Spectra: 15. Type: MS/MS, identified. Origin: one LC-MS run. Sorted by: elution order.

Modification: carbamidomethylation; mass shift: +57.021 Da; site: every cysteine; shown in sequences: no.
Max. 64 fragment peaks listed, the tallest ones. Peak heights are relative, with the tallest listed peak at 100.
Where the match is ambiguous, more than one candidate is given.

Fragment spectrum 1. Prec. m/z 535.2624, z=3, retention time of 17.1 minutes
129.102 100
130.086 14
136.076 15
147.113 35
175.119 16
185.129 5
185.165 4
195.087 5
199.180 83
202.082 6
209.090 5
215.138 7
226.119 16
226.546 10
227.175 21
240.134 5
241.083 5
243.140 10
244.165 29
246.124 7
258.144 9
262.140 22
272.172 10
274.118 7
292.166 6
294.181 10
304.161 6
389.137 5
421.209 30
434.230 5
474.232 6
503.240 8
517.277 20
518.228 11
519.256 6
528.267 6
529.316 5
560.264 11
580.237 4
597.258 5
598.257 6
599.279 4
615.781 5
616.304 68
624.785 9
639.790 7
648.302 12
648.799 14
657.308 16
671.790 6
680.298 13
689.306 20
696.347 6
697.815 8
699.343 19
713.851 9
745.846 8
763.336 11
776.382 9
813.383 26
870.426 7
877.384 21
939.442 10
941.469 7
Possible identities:
1) LLEENKNM[+15.9949]PSQER (99%)
Peak identities: 199.180: a2; 616.304: y5; 813.383: y7-CH4SO; 227.175: b2; 877.384: y7; 689.306: y11 2+; 699.343: y6-CH4SO; 175.119: y1; 657.308: y11-CH4SO 2+; 680.298: y11-H2O 2+; 763.336: y6; 560.264: y9 2+; 624.785: y10 2+; 713.851: y12-CH4SO 2+; 745.846: y12 2+; 503.240: y8 2+; 304.161: y2; 528.267: y9-CH4SO 2+; 519.256: y4; 615.781: y10-H2O 2+; 599.279: y5-NH3

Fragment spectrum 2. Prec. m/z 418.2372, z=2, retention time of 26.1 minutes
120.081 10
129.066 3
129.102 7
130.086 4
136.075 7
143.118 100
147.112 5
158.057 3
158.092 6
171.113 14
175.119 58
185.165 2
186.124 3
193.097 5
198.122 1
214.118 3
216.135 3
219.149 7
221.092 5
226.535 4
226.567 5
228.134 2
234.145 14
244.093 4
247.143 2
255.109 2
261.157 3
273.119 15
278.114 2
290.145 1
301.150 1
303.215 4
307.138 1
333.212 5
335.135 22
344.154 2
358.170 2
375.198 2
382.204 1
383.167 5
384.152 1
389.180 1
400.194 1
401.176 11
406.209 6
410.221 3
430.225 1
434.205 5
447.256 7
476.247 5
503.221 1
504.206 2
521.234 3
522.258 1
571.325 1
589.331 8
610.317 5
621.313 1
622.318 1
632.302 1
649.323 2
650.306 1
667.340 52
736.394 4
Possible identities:
1) VFITNGGK (90%)
Peak identities: 120.081: Imm-F; 589.331: y6; 129.102: y1-H2O; 219.149: a2; 476.247: y5; 147.112: y1; 736.394: y7; 130.086: y1-NH3; 186.124: y2-H2O; 261.157: y3; 247.143: b2; 375.198: y4; 358.170: y4-NH3; 571.325: y6-H2O

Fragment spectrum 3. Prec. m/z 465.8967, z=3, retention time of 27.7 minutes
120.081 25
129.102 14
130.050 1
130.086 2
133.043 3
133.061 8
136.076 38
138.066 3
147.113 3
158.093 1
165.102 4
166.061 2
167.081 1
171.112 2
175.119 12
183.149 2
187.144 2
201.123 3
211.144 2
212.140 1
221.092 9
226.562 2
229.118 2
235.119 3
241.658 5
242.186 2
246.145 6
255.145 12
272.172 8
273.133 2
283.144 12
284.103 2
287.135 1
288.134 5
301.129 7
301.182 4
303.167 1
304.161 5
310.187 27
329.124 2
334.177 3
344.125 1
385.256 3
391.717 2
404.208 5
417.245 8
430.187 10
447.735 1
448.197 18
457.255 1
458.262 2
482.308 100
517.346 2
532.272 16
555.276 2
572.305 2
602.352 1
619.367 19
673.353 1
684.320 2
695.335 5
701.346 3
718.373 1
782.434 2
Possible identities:
1) KLSENEYDIER (99%)
Peak identities: 136.076: Imm-Y; 532.272: y4; 175.119: y1; 417.245: y3; 304.161: y2; 695.335: y5; 701.346: b6; 684.320: b6-NH3; 555.276: b5-NH3; 572.305: b5; 242.186: b2; 458.262: b4; 158.093: y1-NH3; 673.353: a6; 287.135: y2-NH3

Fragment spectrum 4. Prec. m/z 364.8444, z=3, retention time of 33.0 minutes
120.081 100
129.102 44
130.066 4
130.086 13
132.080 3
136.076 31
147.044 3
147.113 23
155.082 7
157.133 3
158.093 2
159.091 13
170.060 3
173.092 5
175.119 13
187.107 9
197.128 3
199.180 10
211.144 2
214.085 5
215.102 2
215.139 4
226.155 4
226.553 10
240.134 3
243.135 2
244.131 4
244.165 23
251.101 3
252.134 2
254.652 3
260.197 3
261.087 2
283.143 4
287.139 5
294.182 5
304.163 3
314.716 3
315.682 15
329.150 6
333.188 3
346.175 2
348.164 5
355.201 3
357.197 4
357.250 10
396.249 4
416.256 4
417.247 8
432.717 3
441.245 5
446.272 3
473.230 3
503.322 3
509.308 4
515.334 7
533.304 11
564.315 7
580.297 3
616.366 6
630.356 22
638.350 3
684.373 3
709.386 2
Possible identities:
1) FM[+15.9949]NDKFFK (99%)
Peak identities: 120.081: Imm-F; 129.102: y1-H2O; 147.113: y1; 130.086: y1-NH3; 294.182: y2; 684.373: y5; 473.230: y7 2+

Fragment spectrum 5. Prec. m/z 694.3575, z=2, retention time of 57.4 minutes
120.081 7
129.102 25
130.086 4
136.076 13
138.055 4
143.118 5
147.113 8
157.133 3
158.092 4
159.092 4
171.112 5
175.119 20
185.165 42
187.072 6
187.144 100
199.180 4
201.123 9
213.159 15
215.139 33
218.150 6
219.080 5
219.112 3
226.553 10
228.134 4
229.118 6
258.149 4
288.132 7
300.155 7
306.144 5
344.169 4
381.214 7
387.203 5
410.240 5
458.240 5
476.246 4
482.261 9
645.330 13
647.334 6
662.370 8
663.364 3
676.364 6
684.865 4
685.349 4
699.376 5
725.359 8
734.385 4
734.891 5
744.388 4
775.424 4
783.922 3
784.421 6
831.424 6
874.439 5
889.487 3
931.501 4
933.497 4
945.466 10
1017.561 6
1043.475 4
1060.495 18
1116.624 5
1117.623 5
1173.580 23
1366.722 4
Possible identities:
1) TIIDNSVYTYAK (99%)
Peak identities: 187.144: a2; 215.139: b2; 129.102: y1-H2O; 1173.580: y10; 1060.495: y9; 136.076: Imm-Y; 645.330: y5; 945.466: y8; 201.123: y2-NH3; 482.261: y4; 147.113: y1; 381.214: y3; 229.118: internal-ID; 831.424: y7; 218.150: y2; 130.086: y1-NH3; 744.388: y6; 685.349: precursor-H2O 2+; 1043.475: y9-NH3
Apparently also in the isolation window: LVEGIVTSYVELKKENEK/3 at m/z 693.38, with 213.159: b2; 647.334: y5; 1017.561: y8; 1116.624: y9; 1366.722: y11

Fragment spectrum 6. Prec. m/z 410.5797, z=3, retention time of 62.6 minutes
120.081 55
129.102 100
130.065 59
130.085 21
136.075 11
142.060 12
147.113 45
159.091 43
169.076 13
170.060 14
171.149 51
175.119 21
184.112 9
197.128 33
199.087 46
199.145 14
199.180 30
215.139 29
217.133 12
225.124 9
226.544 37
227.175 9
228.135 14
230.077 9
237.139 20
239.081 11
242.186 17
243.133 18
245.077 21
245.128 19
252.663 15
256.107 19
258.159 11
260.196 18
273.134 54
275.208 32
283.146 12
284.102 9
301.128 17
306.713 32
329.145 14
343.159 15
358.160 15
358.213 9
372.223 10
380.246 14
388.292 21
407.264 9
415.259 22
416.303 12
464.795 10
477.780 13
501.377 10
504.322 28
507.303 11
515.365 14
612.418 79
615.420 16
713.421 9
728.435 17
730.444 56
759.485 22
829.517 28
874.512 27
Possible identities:
1) ILEDFPVLKR (99%)
Peak identities: 612.418: y5; 120.081: Imm-F; 306.713: y5 2+; 199.180: a2; 874.512: y7; 759.485: y6; 175.119: y1; 358.160: internal-LED; 380.246: y6 2+; 515.365: y4; 416.303: y3; 227.175: b2
Apparently also in the isolation window: NWVVDNLIKK/3 at m/z 410.24, with 147.113: y1; 275.208: y2; 301.128: b2; 388.292: y3; 501.377: y4; 615.420: y5; 730.444: y6; 829.517: y7

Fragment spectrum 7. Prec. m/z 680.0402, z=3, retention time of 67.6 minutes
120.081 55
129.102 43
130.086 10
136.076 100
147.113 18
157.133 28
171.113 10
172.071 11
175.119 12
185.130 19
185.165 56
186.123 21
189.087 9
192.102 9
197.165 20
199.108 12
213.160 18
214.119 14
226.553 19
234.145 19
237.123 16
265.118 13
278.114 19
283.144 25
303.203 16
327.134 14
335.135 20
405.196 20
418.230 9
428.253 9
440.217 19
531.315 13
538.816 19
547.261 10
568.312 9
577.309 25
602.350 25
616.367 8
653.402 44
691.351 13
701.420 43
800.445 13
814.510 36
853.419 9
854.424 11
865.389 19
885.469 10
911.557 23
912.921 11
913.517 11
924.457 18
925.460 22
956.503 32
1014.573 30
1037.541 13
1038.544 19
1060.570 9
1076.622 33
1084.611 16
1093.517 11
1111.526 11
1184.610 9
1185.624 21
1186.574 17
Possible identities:
1) YTSEKVTSNTLIVAIDGVK (99%)
Peak identities: 136.076: Imm-Y; 701.420: y7; 129.102: y1-H2O; 814.510: y8; 602.350: y6; 147.113: y1; 303.203: y3; 237.123: a2; 265.118: b2; 531.315: y5; 1111.526: b10; 1093.517: b10-H2O; 130.086: y1-NH3; 547.261: b10-H2O 2+; 418.230: y4
Apparently also in the isolation window: IVEENEHFIAFEPYAAR/3 at m/z 679.00, with 175.119: y1; 213.160: b2; 577.309: y5; 853.419: y7; 924.457: y8; 1037.541: y9; 1184.610: y10

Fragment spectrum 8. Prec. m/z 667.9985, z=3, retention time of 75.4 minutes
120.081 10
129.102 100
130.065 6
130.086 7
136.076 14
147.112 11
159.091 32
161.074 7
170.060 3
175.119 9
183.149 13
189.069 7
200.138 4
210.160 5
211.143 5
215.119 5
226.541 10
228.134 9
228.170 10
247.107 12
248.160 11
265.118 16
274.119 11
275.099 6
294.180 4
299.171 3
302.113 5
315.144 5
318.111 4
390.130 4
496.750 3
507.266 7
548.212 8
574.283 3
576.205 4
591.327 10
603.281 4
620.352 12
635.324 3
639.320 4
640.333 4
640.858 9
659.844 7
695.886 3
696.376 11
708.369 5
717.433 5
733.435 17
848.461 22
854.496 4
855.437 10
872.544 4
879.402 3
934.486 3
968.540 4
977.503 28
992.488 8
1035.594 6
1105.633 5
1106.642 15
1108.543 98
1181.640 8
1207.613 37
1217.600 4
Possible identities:
1) EYDWQVGGVNHGIWLTK (99%)
Peak identities: 129.102: y1-H2O; 159.091: Imm-W; 265.118: a2; 136.076: Imm-Y; 147.112: y1; 696.376: y13-NH3 2+; 248.160: y2; 591.327: y11 2+; 855.437: y15 2+; 640.858: y12 2+; 1181.640: y11; 130.086: y1-NH3; 275.099: b2-H2O; 717.433: y6; 390.130: b3-H2O; 854.496: y7; 968.540: y8; 576.205: b4-H2O; 695.886: y13-H2O 2+

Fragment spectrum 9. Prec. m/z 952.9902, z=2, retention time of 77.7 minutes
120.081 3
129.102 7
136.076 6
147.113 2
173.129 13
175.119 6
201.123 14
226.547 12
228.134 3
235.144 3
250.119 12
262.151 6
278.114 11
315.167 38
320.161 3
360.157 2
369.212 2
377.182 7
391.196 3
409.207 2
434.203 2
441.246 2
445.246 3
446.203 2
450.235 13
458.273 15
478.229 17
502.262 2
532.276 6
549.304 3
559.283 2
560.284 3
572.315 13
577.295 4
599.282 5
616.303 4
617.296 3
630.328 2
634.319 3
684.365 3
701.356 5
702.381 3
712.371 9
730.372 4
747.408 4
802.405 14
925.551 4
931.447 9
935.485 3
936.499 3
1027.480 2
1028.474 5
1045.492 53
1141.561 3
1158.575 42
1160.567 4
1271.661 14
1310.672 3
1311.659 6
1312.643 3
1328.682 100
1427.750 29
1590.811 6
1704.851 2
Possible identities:
1) SLNYVGLINETENPVSR (99%)
Peak identities: 1328.682: y12; 1045.492: y9; 1158.575: y10; 315.167: b3; 1427.750: y13; 478.229: b4; 458.273: y4; 201.123: b2; 802.405: y7; 1271.661: y11; 173.129: a2; 450.235: a4; 572.315: y5; 250.119: internal-NY-CO; 278.114: internal-NY; 931.447: y8; 377.182: internal-NYV; 1590.811: y14; 262.151: y2; 175.119: y1; 136.076: Imm-Y; 1311.659: y12-NH3; 1028.474: y9-NH3; 701.356: y6; 730.372: b7-NH3; 616.303: b6-H2O; 747.408: b7; 577.295: b5; 549.304: a5; 617.296: b6-NH3; 320.161: internal-YVG; 1310.672: y12-H2O; 391.196: internal-LNY; 634.319: b6; 228.134: internal-LN; 1704.851: y15; 1027.480: y9-H2O; 434.203: internal-NYVG; 441.246: y4-NH3; 559.283: b5-H2O

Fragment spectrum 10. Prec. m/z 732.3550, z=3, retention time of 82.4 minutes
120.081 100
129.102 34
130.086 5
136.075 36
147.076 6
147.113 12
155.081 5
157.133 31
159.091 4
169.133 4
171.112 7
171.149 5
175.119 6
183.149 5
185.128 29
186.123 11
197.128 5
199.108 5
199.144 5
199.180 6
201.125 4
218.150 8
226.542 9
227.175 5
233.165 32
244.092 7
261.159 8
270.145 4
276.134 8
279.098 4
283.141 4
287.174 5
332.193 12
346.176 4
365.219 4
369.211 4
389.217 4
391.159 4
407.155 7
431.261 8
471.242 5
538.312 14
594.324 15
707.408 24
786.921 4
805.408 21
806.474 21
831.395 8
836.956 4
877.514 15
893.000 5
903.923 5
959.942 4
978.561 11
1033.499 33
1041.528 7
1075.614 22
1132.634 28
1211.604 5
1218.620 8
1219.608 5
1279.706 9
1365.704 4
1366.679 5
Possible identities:
1) LFQDYYFGKPMPVEDFAK (99%)
Peak identities: 120.081: Imm-F; 136.075: Imm-Y; 129.102: y1-H2O; 1033.499: y9; 233.165: a2; 805.408: y7; 147.113: y1; 261.159: b2; 218.150: y2; 1218.620: y11; 407.155: internal-QDY; 130.086: y1-NH3; 903.923: y15 2+; 201.125: y2-NH3; 389.217: b3; 365.219: y3; 391.159: internal-FQD

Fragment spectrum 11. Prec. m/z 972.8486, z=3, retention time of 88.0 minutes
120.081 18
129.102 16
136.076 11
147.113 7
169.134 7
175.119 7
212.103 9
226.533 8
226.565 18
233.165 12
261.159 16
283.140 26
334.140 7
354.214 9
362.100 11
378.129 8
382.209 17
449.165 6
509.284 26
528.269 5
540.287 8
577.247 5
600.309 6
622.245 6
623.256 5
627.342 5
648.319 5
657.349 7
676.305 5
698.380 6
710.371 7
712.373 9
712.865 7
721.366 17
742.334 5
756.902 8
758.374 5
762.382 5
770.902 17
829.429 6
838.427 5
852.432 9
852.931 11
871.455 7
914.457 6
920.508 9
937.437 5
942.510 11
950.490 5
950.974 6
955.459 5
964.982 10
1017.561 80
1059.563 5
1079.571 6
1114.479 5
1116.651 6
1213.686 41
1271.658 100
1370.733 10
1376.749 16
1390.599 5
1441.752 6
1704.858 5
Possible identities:
1) LGNKDVAMLHFSQVYPVPPIAESYLK (99%)
Peak identities: 1017.561: y9; 1213.686: y11; 509.284: y9 2+; 120.081: Imm-F; 770.902: b14 2+; 721.366: b13 2+; 1376.749: y12; 129.102: y1-H2O; 852.931: b15 2+ iso1; 942.510: b9; 136.076: Imm-Y; 852.432: b15 2+; 920.508: y8; 540.287: b10 2+; 147.113: y1; 710.371: y6; 1079.571: b10; 698.380: b7; 829.429: b8; 627.342: b6; 950.490: b17 2+; 762.382: b14-NH3 2+

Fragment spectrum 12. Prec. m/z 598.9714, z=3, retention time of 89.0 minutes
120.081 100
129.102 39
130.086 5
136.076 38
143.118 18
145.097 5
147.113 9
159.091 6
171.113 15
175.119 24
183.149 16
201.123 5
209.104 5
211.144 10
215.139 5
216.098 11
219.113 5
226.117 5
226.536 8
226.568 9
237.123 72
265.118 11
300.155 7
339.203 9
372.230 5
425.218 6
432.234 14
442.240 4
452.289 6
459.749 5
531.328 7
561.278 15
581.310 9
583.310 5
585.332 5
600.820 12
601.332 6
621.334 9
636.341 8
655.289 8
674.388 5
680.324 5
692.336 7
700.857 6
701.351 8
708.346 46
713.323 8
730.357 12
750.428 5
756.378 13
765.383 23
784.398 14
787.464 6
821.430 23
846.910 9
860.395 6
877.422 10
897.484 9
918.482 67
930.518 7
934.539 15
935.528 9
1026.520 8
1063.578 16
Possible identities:
1) MKLENNFPLFEWAR (99%)
Peak identities: 120.081: Imm-F; 918.482: y7; 708.346: y5; 175.119: y1; 821.430: y6; 561.278: y4; 432.234: y3; 730.357: b6; 877.422: b7; 713.323: b6-NH3; 159.091: Imm-W; 860.395: b7-NH3; 459.749: y7 2+

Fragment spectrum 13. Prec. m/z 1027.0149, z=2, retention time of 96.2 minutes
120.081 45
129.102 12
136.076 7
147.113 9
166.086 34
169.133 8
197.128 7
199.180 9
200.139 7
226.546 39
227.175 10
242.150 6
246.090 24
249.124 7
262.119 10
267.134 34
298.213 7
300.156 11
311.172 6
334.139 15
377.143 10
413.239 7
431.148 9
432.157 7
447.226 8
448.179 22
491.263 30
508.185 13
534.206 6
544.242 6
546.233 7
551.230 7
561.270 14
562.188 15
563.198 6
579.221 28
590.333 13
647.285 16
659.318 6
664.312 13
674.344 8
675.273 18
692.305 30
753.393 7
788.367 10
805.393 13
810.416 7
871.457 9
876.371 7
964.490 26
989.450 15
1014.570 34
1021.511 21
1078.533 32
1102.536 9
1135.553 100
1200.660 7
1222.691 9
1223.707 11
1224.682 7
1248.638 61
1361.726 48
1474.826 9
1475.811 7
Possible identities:
1) MNFDAIIIGGGPGGYVCAIK (99%)
Peak identities: 1135.553: y12; 1248.638: y13; 1361.726: y14; 120.081: Imm-F; 1078.533: y11; 491.263: y4; 692.305: b6; 579.221: b5; 964.490: y9; 246.090: b2; 448.179: internal-NFDA; 1021.511: y10; 675.273: b6-NH3; 334.139: internal-FDA; 805.393: b7; 590.333: y5; 664.312: a6; 508.185: b4; 129.102: y1-H2O; 300.156: internal-DAI; 788.367: b7-NH3; 377.143: internal-NFD; 262.119: internal-NF; 227.175: internal-II; 147.113: y1; 199.180: internal-II-CO; 447.226: internal-FDAI; 551.230: a5; 136.076: Imm-Y; 298.213: internal-AII; 413.239: internal-DAII; 810.416: y7; 753.393: y6

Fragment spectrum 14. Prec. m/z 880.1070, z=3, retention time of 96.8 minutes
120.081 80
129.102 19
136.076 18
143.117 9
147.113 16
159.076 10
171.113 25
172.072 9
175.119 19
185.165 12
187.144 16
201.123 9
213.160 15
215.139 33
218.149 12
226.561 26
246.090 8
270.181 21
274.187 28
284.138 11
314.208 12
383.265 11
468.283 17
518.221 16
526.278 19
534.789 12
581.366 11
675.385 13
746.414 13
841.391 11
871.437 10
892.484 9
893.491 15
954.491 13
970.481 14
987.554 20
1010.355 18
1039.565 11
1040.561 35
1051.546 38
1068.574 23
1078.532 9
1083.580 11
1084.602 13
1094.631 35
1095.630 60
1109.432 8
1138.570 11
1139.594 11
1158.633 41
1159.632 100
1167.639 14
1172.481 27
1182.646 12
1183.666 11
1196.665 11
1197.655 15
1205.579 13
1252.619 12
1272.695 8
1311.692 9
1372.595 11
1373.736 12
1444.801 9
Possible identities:
1) ILNRDVIDEVVTVSDESAFEMTR (90%)
Peak identities: 120.081: Imm-F; 1051.546: b9-NH3; 1172.481: y10; 1068.574: b9; 526.278: b9-NH3 2+; 175.119: y1; 1167.639: b10; 675.385: b12-H2O 2+; 534.789: b9 2+; 841.391: y7; 1372.595: y12

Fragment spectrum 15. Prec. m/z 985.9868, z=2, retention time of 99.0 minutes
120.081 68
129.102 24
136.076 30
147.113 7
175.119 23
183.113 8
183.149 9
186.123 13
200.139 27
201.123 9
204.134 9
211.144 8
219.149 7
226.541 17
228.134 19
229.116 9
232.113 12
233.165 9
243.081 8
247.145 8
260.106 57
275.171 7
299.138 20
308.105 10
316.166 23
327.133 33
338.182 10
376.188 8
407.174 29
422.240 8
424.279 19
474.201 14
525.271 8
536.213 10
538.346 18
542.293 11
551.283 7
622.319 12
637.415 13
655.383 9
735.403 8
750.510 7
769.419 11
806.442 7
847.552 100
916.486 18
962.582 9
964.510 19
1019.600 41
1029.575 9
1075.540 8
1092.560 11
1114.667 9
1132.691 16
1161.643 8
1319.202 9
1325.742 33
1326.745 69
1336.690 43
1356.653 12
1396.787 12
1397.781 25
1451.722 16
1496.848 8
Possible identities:
1) VCFIDPFQGTALAEFAGK (99%)
Peak identities: 120.081: Imm-F; 260.106: b2; 1336.690: y13; 407.174: b3; 129.102: y1-H2O; 964.510: y10; 1451.722: y14; 186.123: y2-H2O; 622.319: y6; 232.113: a2; 1092.560: y11; 536.213: internal-CFID; 204.134: y2; 1075.540: y11-NH3; 376.188: internal-FID; 735.403: y7; 422.240: y4; 275.171: y3; 551.283: y5; 147.113: y1; 806.442: y8

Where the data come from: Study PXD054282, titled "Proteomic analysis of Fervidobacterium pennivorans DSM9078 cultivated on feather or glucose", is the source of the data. Source species: Fervidobacterium pennivorans DSM 9078. Conditions of this sample: strain: DSM 9078; genome: CP003260. Cleavage enzyme: trypsin. The instrument in this experiment was Orbitrap Exploris 480.